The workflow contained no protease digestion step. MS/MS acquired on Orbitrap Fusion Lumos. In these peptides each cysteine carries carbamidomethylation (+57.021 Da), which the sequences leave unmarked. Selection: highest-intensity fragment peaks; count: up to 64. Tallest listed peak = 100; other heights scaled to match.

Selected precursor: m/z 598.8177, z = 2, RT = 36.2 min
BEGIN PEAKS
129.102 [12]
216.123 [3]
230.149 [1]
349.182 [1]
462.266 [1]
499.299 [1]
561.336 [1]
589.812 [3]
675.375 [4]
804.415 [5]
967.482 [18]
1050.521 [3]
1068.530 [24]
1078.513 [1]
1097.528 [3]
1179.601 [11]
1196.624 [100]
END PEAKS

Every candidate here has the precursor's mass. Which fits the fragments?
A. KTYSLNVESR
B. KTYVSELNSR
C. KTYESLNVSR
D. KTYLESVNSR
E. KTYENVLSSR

Option E. b and y ion matches: 4 for A, 4 for B, 5 for C, 4 for D and 8 for E.

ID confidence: 99%
Interpreted peaks: 349.182 is y3, 462.266 is y4, 561.336 is y5, 675.375 is y6, 804.415 is y7, 967.482 is y8, 1068.530 is y9, 230.149 is b2, 1050.521 is y9-H2O, 589.812 is precursor-H2O^2, 1196.624 is precursor